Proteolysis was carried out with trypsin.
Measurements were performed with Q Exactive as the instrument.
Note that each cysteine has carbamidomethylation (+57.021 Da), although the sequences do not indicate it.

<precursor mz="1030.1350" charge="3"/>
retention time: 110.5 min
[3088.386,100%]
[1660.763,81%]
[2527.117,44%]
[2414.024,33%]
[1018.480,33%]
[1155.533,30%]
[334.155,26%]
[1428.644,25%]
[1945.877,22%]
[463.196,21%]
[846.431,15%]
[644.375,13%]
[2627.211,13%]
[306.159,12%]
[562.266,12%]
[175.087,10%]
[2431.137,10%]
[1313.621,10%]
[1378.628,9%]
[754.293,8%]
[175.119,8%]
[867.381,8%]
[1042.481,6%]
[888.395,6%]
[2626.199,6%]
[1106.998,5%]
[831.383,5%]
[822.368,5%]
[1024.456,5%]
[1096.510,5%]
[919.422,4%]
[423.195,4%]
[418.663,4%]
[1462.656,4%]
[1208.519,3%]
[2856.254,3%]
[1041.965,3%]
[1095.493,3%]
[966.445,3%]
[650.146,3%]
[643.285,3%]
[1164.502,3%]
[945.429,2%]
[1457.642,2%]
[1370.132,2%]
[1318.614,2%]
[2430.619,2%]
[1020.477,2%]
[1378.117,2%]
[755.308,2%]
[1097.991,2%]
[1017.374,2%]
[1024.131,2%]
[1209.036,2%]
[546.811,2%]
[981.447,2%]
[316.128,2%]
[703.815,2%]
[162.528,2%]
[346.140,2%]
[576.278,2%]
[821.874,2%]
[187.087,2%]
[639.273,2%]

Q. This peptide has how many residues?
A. Residue count: 27.

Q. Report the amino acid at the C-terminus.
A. The residue is arginine (R).

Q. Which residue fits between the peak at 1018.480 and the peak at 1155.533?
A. Peak-to-peak difference 137.053; matches histidine (H), residue mass 137.059.

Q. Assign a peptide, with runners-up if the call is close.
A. FWEVISDEHGIDPTGSYHGDSDLQLDR
Reliability: 0.99

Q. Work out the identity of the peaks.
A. {"y1": 175.12, "a2": 306.16, "internal WE": 316.13, "b2": 334.16, "internal HGID": 423.20, "b3": 463.20, "b4": 562.27, "internal PTGSYH": 643.29, "y5": 644.38, "y15-H2O^2": 821.87, "y15-NH3^2": 822.37, "y7": 846.43, "y16^2": 888.40, "y9": 1018.48, "p-H2O^3": 1024.13, "p-NH3^3": 1024.46, "y19^2": 1041.97, "y20-NH3^2": 1097.99, "y10": 1155.53, "b11": 1313.62, "y11": 1318.61, "y25^2": 1378.12, "b12": 1428.64, "b26^2": 1457.64, "y13": 1462.66, "y15": 1660.76, "y18": 1945.88, "y22": 2414.02, "y23": 2527.12, "y24": 2626.20, "y24 iso1": 2627.21, "p": 3088.39}

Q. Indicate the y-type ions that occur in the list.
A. y1, y5, y7, y9, y10, y11, y13, y15, y16, y18, y19, y22, y23, y24 and y25.

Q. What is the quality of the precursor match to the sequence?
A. Referenced to the computed m/z of 1030.1355, the error is -0.5 ppm.

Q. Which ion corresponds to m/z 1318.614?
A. At m/z 1318.614: y11, corresponding to the last 11 residues (YHGDSDLQLDR), charge 1+.